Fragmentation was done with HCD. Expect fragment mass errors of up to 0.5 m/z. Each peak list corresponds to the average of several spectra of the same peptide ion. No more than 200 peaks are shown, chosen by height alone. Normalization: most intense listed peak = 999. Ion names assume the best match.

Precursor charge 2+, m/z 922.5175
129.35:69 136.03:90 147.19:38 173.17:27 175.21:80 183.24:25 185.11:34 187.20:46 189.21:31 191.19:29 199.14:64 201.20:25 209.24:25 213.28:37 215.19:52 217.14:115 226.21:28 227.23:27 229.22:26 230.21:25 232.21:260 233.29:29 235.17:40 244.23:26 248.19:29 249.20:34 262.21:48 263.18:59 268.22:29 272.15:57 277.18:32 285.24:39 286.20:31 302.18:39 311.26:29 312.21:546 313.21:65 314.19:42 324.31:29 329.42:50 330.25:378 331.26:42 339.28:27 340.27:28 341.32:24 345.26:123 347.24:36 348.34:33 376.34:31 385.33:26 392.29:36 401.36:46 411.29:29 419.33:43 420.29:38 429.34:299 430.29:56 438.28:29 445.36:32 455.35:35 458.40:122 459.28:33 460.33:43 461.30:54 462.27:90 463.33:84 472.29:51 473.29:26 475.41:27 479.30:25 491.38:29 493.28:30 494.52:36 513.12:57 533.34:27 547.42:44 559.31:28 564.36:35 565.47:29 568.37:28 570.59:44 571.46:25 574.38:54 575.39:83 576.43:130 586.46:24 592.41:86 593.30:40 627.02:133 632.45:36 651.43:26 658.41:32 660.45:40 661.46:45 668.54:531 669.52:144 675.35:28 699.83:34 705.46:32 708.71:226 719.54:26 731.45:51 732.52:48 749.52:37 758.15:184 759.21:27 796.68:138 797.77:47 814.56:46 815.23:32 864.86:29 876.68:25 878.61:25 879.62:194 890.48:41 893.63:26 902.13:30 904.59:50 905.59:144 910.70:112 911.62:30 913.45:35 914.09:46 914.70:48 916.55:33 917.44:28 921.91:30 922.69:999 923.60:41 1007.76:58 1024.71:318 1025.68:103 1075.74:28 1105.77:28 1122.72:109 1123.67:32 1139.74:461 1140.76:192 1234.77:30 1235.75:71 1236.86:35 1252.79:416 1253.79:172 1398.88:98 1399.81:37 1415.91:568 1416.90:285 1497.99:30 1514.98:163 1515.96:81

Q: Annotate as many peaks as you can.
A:
175.21 y1
232.21 y2
345.26 y3
458.40 y4
571.46 y5
668.54 y6
796.68 y7
910.70 y8
1024.71 y9
513.12 y9^2
1139.74 y10
1252.79 y11
627.02 y11^2
1415.91 y12
708.71 y12^2
1514.98 y13
758.15 y13^2
814.56 y14^2
217.14 b2
330.25 b3
429.34 b4
592.41 b5
705.46 b6
215.19 y2-NH3
893.63 y8-NH3
1007.76 y9-NH3
1122.72 y10-NH3
1234.77 y11-H2O
1235.75 y11-NH3
1398.88 y12-NH3
1497.99 y13-NH3
199.14 b2-H2O
312.21 b3-H2O
411.29 b4-H2O
574.38 b5-H2O
575.39 b5-NH3
916.55 b8-H2O
189.21 a2
302.18 a3
401.36 a4
564.36 a5
136.03 imm. Y
430.29 b4 M+1
459.28 y4 M+1
593.30 b5 M+1
669.52 y6 M+1
797.77 y7 M+1
911.62 y8 M+1
1025.68 y9 M+1
1123.67 y10-NH3 M+1
1140.76 y10 M+1
1236.86 y11-NH3 M+1
1253.79 y11 M+1
1399.81 y12-NH3 M+1
1416.90 y12 M+1
1515.96 y13 M+1

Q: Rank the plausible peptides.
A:
  DTIVYLDNNKPILIGR (confident, 99%)

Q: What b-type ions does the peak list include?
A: b2, b3, b4, b5 and b6.

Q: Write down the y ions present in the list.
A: y1, y2, y3, y4, y5, y6, y7, y8, y9, y10, y11, y12, y13 and y14.